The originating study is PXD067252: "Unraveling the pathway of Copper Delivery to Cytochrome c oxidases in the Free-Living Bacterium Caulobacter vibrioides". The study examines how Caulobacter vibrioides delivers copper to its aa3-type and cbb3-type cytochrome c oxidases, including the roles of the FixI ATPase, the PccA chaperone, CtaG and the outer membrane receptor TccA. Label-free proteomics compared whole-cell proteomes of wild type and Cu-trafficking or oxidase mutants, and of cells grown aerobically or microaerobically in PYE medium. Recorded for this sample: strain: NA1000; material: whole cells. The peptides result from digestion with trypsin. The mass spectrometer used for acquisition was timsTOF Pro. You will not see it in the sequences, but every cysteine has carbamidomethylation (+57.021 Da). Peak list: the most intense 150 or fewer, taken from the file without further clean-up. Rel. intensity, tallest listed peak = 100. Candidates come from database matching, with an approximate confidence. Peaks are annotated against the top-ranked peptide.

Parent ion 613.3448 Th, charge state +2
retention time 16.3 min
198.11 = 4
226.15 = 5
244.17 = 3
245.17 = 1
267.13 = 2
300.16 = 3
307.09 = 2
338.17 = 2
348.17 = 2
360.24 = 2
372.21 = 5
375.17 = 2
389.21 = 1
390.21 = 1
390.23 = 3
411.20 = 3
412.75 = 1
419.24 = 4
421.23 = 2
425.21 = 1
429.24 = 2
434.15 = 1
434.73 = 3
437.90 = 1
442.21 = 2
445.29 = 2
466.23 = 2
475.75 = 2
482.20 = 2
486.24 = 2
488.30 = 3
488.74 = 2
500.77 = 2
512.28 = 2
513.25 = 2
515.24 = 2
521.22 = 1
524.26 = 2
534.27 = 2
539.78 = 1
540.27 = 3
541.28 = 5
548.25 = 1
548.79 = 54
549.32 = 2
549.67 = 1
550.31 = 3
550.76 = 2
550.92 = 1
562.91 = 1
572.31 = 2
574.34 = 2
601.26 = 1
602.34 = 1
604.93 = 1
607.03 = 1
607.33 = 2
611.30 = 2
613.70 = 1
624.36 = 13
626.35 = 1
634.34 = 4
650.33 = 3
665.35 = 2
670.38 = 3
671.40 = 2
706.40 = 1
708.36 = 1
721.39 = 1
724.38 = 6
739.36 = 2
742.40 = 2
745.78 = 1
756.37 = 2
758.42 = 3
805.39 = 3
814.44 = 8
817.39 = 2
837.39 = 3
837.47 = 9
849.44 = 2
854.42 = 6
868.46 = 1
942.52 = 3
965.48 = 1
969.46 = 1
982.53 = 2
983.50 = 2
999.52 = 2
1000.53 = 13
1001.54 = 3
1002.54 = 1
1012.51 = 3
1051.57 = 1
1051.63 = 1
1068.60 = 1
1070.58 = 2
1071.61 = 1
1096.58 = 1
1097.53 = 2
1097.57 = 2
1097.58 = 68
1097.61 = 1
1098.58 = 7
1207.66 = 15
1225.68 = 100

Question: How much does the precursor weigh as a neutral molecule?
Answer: Using (m/z − 1.00728) × 2, the mass is 1224.675 Da.

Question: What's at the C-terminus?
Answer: R, that is, arginine.

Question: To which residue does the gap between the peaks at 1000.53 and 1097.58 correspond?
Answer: The gap comes to 97.05. The residue that fits is proline (P), residue mass 97.05.

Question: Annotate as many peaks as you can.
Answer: y5 at 624.36 | y7 at 837.47 | y7(2+) at 419.24 | y8 at 1000.53 | y8(2+) at 500.77 | y9 at 1097.58 | b2 at 226.15 | b9 at 1051.57 | y5-NH3 at 607.33 | y6-NH3 at 706.40 | y8-NH3 at 983.50 | b4-NH3 at 486.24 | b7-H2O at 849.44 | prec at 1225.68 | int PYN at 375.17 | int PYNVHQ at 739.36 | y8 iso1 at 1001.54 | y8 iso2 at 1002.54 | y9 iso1 at 1098.58

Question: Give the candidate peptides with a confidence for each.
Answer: KPYNVHQIAR [almost certain]

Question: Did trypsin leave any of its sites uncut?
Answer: Zero.

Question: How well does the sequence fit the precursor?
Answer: Taking 613.3436 as the calculated m/z, the error equals +1.9 ppm.